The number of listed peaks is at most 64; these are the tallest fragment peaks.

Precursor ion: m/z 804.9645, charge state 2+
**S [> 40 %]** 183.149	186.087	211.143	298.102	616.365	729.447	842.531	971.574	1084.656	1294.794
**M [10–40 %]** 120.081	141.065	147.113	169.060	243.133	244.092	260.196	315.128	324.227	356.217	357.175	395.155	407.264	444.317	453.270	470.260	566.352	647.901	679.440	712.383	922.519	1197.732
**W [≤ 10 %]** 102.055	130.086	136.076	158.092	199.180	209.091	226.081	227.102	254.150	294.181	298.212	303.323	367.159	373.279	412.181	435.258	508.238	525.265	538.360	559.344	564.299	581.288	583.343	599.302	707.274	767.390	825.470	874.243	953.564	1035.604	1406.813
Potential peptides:
1. ANEPILELLGDALLK (99%)
PTMs: none
Chemical formula: C73H125N17O23
Monoisotopic mass: 1607.9134 Da
Precursor error: +0.6 ppm
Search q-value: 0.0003
Stretches of unproven order: A1-N2
Matched peaks:
147.113,y1
260.196,y2
373.279,y3
444.317,y4
559.344,y5
616.365,y6
729.447,y7
842.531,y8
971.574,y9
1084.656,y10
1197.732,y11
1294.794,y12
647.901,y12++
186.087,b2
315.128,b3
412.181,b4
525.265,b5
767.390,b7
130.086,y1-NH3
953.564,y9-H2O
1406.813,y13-NH3
169.060,b2-NH3
298.102,b3-NH3
395.155,b4-NH3
508.238,b5-NH3
158.092,a2
183.149,int(PI-CO)
209.091,int(EP-H2O)
211.143,int(PI)
226.081,int(NE-H2O)
227.102,int(EP)
243.133,int(LE)
244.092,int(NE)
298.212,int(ALL)
324.227,int(PIL)
356.217,int(ILE)
357.175,int(LGDA)
453.270,int(EPIL)
566.352,int(PILEL)
679.440,int(PILELL)
102.055,immonium E

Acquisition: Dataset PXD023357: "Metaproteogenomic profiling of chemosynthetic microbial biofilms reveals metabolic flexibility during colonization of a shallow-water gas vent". Conditions of this sample: organism: microbial mat metagenome (Epsilon- and Gammaproteobacteria); material: filamentous microbial biofilm; setting: shallow-water marine gas vent, about 3 m depth; extract: total protein, Laemmli buffer and urea, in-gel trypsin digest; method: label-free nanoLC-MS/MS, C18, Q Exactive HF, data-dependent acquisition. The proteins were cleaved with trypsin.